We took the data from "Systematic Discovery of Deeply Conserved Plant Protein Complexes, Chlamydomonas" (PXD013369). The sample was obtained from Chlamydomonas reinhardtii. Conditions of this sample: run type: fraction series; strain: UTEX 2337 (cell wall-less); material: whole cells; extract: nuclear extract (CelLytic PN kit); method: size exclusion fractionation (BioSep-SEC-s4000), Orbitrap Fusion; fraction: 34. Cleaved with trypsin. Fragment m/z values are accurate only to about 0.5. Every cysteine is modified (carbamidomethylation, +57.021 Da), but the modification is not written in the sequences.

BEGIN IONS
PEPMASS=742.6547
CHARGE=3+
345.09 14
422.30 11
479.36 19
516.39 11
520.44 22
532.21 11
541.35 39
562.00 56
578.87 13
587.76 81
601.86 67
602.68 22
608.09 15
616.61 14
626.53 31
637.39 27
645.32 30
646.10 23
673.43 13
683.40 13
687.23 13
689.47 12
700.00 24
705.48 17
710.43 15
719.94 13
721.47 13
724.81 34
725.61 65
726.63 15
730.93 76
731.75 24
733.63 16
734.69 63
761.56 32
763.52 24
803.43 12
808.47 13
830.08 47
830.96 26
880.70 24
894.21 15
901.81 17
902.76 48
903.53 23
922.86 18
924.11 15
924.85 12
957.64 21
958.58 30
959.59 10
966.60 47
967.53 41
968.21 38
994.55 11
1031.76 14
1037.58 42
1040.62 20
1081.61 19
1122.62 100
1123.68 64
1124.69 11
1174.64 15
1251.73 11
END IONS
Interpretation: EYSSTHRNPCWEQEGAFK
Confidence in the match: near certain, 99%
Modified residues: only the fixed ones
Cleavages seen: 10 of 17
Protein match: Sulfotransferase (CHLRE_09g387250v5, A8IZI4)
Residues: 75-92
Protein's organism: Chlamydomonas reinhardtii
Residues whose order the peaks leave open: E1-S3, P9-C10, E12-E14, G15-F17
Marked peaks:
422.30  y4
616.61  y15+++ or b10++
626.53  y10++
645.32  b16+++ or y16+++
683.40  y11++
687.23  b6-H2O
761.56  y12++
808.47  y7
830.08  y13++
880.70  y14++
902.76  b14++
924.11  y15++
994.55  y8
1040.62  b17++
1251.73  y10